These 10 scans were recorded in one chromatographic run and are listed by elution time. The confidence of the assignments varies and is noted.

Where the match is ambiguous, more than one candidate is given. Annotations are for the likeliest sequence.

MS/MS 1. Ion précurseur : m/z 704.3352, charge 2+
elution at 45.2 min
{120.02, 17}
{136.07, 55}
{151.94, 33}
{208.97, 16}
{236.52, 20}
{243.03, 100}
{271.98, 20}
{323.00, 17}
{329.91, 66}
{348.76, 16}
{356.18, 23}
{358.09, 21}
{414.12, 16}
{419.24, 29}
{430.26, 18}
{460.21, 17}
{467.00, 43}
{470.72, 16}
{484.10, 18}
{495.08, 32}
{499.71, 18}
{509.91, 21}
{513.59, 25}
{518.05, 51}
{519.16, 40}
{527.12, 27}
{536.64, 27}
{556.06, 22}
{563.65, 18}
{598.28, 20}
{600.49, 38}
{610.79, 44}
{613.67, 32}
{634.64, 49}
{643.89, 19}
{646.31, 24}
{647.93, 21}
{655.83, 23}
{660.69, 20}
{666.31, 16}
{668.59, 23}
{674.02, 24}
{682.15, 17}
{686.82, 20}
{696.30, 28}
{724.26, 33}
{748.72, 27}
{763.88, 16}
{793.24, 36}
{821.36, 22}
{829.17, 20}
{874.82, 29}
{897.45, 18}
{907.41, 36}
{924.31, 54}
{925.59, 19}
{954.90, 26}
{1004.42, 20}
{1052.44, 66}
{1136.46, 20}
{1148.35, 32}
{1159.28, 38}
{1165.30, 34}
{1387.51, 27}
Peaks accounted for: y(4)+ at 518.05; y(7)+ +NEY at 924.31; y(8)+ +Q at 1052.44; y(9)+ +L at 1165.30; b(2)+ +NQ at 243.03; b(3)+ +L at 356.18; b(4)+ +Q at 484.10; b(5)+ +N at 598.28; b(8)+ +EYN at 1004.42; b(4)-NH3+ at 467.00; Imm-Y at 136.07
Sequence: NQLQNEYNRTQ
Confidence: 0.99
PTMs: none
Calculated monoisotopic mass: 1406.6539 Da
Taxon: Cupriavidus necator
Precursor neutral mass: 1406.656 Da

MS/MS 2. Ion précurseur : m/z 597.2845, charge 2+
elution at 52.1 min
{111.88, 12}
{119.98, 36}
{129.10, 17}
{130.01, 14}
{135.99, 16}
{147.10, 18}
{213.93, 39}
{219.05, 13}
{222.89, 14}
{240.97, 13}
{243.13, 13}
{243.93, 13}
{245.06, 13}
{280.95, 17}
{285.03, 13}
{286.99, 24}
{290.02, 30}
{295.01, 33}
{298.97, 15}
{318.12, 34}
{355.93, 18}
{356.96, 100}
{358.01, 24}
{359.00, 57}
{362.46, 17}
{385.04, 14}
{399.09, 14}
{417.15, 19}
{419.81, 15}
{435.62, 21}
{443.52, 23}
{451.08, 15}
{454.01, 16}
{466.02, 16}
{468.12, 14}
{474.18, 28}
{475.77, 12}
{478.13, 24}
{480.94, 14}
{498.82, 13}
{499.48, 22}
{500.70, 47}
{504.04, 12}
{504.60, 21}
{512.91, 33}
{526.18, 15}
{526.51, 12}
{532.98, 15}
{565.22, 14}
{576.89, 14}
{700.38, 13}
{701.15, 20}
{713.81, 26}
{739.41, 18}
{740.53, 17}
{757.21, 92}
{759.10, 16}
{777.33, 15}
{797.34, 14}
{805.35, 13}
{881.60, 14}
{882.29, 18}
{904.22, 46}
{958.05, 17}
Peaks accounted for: y(1)+ +K at 147.10; y(3)+ +GN at 318.12; y(4)+ +V at 417.15; y(5)+ +G at 474.18; y(7)+ +PE at 700.38; y(8)+ +G at 757.21; y(9)+ +M(+15.99) at 904.22; y(10)++ +F at 526.18; b(3)+ +AAF at 290.02; b(8)+ at 777.33; Imm-F at 119.98
Sequence: AAFM(+15.99)GPEGVGNK
Confidence: 0.99
PTMs: oxidation on M4
Calculated monoisotopic mass: 1192.5547 Da
Taxon: Cupriavidus necator
Precursor neutral mass: 1192.554 Da

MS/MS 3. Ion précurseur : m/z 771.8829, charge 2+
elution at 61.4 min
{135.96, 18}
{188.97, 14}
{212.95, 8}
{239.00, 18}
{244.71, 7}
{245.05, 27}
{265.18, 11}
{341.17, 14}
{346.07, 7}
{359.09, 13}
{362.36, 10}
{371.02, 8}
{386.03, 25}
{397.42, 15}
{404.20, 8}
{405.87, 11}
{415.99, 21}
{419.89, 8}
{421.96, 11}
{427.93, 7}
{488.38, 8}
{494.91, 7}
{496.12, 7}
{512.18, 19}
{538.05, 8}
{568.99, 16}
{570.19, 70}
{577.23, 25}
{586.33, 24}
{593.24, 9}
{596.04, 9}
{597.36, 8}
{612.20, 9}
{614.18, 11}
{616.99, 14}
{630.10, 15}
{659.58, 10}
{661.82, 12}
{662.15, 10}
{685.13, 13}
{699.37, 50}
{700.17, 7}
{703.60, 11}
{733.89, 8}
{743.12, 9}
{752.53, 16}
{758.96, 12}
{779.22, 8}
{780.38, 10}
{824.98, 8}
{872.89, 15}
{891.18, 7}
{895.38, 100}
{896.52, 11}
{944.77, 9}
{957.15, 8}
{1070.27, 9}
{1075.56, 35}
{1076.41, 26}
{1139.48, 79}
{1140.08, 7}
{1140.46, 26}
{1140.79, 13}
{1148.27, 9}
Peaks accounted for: y(6)+ at 586.33; y(7)+ +L at 699.37; y(9)+ +PV at 895.38; y(11)+ +PM(+15.99) at 1139.48; y(11)++ at 570.19; b(2)+ +TS at 188.97; b(5)+ +SGA at 404.20; y(5)-NH3+ at 512.18; y(8)-H2O+ at 780.38; b(5)-H2O+ at 386.03; b(7)-H2O+ at 630.10; y(7)+ M+1 at 700.17; y(9)+ M+1 at 896.52
Sequence: TSSGAPM(+15.99)PVLGPAGER
Confidence: 0.90
PTMs: oxidation on M7
Calculated monoisotopic mass: 1541.7508 Da
Precursor neutral mass: 1541.751 Da

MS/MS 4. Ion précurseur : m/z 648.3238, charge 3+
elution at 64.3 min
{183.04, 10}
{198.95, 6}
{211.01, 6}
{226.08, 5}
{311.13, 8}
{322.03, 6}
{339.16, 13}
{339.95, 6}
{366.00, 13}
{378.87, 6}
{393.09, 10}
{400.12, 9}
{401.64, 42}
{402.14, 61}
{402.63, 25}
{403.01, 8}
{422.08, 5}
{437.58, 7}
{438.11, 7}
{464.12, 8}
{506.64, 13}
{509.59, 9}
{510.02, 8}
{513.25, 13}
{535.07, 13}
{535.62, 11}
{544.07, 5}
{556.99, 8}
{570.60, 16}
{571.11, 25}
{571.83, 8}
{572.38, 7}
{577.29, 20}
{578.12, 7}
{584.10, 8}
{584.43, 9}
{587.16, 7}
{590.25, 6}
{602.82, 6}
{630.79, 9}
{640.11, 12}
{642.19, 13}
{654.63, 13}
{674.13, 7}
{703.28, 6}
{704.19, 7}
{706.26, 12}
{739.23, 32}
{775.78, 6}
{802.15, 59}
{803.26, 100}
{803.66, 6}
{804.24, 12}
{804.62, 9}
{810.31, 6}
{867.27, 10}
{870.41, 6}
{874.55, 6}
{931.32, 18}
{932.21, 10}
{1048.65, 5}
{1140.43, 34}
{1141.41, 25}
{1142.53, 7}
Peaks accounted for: y(2)+ +M(+15.99)R at 322.03; y(3)+ +A at 393.09; y(4)+ +A at 464.12; y(5)+ +I at 577.29; y(6)+ +E at 706.26; y(7)+ +P at 803.26; y(8)++ +A at 437.58; y(9)+ +G at 931.32; b(5)+ at 438.11; b(7)+ +VH at 674.13; b(8)++ +G at 366.00; b(9)+ +A at 802.15; b(9)++ at 401.64; b(11)++ +PL at 506.64; b(12)++ +G at 535.62; b(13)+ +A at 1140.43; b(13)++ at 570.60; b(17)++ at 775.78; y(17)-H2O++ at 870.41; prec-H2O+++ at 642.19; y(5)+ M+1 at 578.12; y(9)+ M+1 at 932.21
Sequence: AGGHDVHGAPLGAPEIAAM(+15.99)R
Confidence: 0.99
PTMs: oxidation on M19
Calculated monoisotopic mass: 1941.9479 Da
Precursor neutral mass: 1941.950 Da

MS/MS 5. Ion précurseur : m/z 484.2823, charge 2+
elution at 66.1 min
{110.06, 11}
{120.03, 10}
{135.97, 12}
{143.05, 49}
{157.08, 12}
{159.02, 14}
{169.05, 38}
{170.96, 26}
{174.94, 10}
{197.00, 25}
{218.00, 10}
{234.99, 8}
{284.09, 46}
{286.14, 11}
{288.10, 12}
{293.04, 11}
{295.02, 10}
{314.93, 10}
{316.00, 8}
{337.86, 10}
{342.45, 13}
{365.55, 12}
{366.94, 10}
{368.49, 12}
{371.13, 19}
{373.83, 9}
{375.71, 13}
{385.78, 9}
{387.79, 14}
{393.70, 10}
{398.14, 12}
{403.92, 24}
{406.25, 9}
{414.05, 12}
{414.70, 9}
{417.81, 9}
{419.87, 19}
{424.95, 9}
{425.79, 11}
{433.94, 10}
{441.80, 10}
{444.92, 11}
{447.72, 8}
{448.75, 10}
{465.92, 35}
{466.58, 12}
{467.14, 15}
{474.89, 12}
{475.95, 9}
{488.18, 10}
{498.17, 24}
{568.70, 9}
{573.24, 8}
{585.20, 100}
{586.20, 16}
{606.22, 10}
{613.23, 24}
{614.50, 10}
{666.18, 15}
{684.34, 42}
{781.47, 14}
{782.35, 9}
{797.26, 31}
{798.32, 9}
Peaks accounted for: y(4)+ at 498.17; y(5)+ +D at 613.23; y(7)+ +IA at 797.26; b(2)+ +GL at 170.96; a(2)+ at 143.05; y(2)+ or b(3)+ at 284.09; y(6)+ or b(7)+ at 684.34; Imm-H at 110.06; y(7)+ M+1 at 798.32
Sequence: GLIADTLHK
Confidence: 0.95
PTMs: none
Calculated monoisotopic mass: 966.5498 Da
Precursor neutral mass: 966.550 Da

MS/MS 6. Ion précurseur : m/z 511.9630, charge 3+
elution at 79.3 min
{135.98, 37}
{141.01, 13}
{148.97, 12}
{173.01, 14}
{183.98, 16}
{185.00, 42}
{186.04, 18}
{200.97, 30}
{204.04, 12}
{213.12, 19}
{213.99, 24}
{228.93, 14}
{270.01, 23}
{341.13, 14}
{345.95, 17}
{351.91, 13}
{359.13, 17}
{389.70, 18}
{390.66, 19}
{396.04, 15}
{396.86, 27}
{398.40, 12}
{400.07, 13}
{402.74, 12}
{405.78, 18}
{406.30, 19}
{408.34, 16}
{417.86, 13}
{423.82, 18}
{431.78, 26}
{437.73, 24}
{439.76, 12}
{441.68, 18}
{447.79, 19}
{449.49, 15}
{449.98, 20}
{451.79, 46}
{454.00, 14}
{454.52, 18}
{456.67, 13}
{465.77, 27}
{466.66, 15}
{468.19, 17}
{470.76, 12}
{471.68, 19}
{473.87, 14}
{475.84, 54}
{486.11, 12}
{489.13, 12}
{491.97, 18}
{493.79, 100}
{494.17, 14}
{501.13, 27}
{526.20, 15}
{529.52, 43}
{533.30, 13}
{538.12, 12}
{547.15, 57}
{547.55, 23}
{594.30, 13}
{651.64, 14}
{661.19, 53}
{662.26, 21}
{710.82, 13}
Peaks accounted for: y(2)+ +GK at 204.04; y(3)+ +H at 341.13; y(8)++ at 449.49; y(10)++ +PV at 547.15; y(12)++ +ID at 661.19; y(13)++ +V at 710.82; b(2)+ +LV at 213.12; b(8)++ at 447.79; a(2)+ at 185.00
Sequence: LVIDPVTRIEGHGK
Confidence: 0.99
PTMs: none
Calculated monoisotopic mass: 1532.8675 Da
Taxon: Cupriavidus necator
Precursor neutral mass: 1532.867 Da

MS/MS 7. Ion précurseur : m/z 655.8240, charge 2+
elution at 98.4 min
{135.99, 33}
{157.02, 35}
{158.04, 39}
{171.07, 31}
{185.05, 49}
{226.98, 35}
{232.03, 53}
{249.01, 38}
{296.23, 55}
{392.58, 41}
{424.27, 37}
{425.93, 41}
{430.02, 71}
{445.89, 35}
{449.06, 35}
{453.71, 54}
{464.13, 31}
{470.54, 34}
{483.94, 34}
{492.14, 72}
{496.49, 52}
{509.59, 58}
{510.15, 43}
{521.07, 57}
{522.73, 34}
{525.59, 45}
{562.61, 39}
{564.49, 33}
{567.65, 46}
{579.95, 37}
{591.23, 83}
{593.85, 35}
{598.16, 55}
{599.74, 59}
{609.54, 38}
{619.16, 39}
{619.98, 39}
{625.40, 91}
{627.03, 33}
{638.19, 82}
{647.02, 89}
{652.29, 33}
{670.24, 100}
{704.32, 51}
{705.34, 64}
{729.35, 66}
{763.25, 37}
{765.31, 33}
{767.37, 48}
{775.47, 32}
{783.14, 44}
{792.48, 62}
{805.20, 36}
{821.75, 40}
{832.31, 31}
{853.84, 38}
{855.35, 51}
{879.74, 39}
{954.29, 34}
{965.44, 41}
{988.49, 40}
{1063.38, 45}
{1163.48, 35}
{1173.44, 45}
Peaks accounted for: y(2)+ +GR at 232.03; y(4)+ +FL at 492.14; y(5)+ +V at 591.23; y(6)+ +I at 704.32; y(7)+ +A at 775.47; y(8)+ +G at 832.31; y(11)+ +TDD at 1163.48; b(2)+ +M(+15.99)T at 249.01; y(1)-H2O+ at 157.02; prec-H2O++ at 647.02
Sequence: M(+15.99)TDDGAIVFLGR
Confidence: 0.90
PTMs: oxidation on M1
Calculated monoisotopic mass: 1309.6336 Da
Precursor neutral mass: 1309.633 Da

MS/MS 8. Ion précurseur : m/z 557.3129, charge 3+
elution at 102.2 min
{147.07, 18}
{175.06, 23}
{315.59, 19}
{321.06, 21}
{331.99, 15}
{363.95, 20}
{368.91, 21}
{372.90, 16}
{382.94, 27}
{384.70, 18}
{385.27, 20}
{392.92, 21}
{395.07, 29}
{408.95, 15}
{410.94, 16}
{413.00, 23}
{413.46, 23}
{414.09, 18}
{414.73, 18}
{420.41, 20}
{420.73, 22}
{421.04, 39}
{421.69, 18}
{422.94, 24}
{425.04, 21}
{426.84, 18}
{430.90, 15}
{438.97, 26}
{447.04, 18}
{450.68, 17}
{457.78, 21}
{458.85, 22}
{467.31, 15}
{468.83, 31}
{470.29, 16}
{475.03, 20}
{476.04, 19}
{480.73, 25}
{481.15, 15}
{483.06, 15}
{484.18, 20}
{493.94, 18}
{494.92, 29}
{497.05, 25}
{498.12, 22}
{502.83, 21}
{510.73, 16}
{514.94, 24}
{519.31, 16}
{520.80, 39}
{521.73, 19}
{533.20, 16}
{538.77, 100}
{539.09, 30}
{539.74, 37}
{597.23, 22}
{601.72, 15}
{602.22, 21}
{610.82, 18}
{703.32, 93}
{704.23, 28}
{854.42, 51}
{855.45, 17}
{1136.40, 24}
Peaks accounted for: y(1)+ +R at 175.06; y(5)+ at 602.22; y(6)+ +T at 703.32; y(7)++ +L at 408.95; b(3)+ +VRE at 385.27; b(5)+ +IV at 597.23; b(6)++ +E at 363.95; b(7)+ +Q at 854.42; b(8)++ +L at 484.18; a(4)+ or y(4)-NH3+ at 470.29; y(6)+ M+1 at 704.23; b(7)+ M+1 at 855.45
Sequence: VREIVEQLTDNVVR
Confidence: 0.99
PTMs: none
Calculated monoisotopic mass: 1668.9159 Da
Taxon: Cupriavidus necator
Precursor neutral mass: 1668.917 Da

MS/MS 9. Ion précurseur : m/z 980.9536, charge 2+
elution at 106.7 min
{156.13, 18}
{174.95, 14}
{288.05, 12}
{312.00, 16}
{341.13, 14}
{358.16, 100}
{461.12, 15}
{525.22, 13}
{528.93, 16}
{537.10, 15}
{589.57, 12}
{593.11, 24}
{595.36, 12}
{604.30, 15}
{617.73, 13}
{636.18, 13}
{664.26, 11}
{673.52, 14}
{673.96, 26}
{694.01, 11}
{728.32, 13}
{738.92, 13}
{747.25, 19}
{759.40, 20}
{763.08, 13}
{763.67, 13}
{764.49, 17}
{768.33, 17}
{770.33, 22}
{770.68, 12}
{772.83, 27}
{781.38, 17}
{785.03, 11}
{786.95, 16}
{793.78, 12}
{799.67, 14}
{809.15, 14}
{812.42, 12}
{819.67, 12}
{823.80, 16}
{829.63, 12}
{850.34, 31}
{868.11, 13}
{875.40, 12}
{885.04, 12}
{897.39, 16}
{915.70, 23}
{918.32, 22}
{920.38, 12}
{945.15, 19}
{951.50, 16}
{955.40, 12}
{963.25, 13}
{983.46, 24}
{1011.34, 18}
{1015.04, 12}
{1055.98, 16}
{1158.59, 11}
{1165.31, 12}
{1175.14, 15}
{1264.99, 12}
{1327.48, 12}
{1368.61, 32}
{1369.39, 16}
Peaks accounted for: y(4)+ at 358.16; y(14)+ at 1368.61; b(6)+ at 593.11; b(9)+ +FAG at 868.11; b(10)+ +D at 983.46; y(4)-NH3+ at 341.13; b(3)-H2O+ at 288.05; b(9)-H2O+ at 850.34
Sequence: ASM(+15.99)GMVFAGDGIVM(+15.99)GFPGGK
Confidence: 0.75
Not ruled out: ASMGM(+15.99)VFAGDGIVM(+15.99)GFPGGK [0.10]; anything else [0.15]
Localization is not certain.
Taxon: Cupriavidus necator
Precursor neutral mass: 1959.893 Da

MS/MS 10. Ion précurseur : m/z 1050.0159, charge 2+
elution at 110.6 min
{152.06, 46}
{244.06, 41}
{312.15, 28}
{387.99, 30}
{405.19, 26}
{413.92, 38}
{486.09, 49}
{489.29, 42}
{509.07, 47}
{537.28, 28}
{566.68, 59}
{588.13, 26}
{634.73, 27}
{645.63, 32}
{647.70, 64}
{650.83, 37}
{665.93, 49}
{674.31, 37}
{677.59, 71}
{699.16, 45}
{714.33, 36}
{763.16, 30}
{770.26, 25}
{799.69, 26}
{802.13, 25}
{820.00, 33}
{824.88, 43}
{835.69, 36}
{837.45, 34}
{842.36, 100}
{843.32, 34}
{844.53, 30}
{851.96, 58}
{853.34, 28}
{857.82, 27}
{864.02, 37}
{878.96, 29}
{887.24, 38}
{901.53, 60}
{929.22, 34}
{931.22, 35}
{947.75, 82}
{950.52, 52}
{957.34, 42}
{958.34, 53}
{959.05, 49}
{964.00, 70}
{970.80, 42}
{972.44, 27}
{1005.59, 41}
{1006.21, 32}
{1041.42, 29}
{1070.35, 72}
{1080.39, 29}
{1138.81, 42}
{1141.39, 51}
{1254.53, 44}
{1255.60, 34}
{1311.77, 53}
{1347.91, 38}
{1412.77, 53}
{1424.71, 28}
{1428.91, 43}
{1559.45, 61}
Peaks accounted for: y(6)+ at 674.31; y(8)+ +PA at 842.36; y(9)+ +D at 957.34; y(10)+ +L at 1070.35; y(11)+ +A at 1141.39; y(12)+ +L at 1254.53; y(13)+ +G at 1311.77; y(14)+ +T at 1412.77; b(10)+ at 958.34; b(8)-H2O+ at 770.26; y(8)+ M+1 at 843.32; y(12)+ M+1 at 1255.60
Sequence: TLADGNDTGLALDPADDVVAR
Confidence: 0.90
PTMs: none
Calculated monoisotopic mass: 2098.0178 Da
Taxon: Cupriavidus necator
Precursor neutral mass: 2098.017 Da

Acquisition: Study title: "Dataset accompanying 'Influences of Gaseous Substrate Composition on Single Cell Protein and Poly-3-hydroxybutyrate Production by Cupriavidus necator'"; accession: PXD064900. Origin (species): Cupriavidus necator H16. Cupriavidus necator was grown in bioreactors on different H2:CO2 gas ratios (1:1, 3:1, 8:1) to study single cell protein and PHB production. Cell pellets were sampled on days 0, 1 and 7 for label-free proteomics to compare protein expression across gas ratios and time. Cell lysis and trypsin digestion by pressure cycling; nanoLC 240 min on Ultimate 3000 with Orbitrap Fusion Lumos, data-dependent OT-IT acquisition; label-free quantification in Proteome Discoverer. Conditions of this sample: strain: H16 (ATCC 17699); material: cell pellet; medium: defined minimal medium DSM 55 modified. Digest: trypsin. The experiment used Orbitrap Fusion Lumos as its mass spectrometer. Low-resolution MS/MS; allow 0.5 m/z on fragment masses.